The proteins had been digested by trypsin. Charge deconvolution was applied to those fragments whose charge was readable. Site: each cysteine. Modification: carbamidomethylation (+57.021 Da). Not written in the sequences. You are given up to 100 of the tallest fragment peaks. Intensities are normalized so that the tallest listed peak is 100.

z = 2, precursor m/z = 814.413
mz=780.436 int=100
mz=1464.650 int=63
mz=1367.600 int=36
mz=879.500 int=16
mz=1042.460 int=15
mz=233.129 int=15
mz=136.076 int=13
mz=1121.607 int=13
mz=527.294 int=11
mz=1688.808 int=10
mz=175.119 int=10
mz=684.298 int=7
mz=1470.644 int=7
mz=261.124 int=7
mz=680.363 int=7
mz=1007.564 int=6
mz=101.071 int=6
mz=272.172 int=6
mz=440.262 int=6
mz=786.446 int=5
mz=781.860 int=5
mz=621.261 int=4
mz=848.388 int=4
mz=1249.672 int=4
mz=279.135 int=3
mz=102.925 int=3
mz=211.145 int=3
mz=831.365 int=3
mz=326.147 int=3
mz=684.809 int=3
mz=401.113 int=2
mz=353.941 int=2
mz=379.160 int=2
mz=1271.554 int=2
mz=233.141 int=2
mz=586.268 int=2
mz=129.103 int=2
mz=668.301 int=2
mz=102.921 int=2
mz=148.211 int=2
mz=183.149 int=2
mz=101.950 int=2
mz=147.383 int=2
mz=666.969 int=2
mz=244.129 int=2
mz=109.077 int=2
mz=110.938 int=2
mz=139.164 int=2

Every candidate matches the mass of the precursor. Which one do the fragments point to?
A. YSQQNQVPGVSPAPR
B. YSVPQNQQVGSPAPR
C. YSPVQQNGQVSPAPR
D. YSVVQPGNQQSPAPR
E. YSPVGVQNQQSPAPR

Choice A, YSQQNQVPGVSPAPR. Per candidate, the matched b and y ions number 12 for A, 4 for B, 4 for C, 4 for D and 4 for E.

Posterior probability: 0.99
What each peak is: 780.436 y8 | 879.500 y9 | 136.076 immonium Y | 1121.607 y11 | 527.294 y5 | 175.119 y1 | 680.363 y13-H2O(2+) | 1007.564 y10 | 101.071 immonium Q | 272.172 y2 | 440.262 y4 | 621.261 b5 | 848.388 b7 | 1249.672 y12 | 831.365 b7-NH3 | 379.160 b3 | 244.129 internal-GVS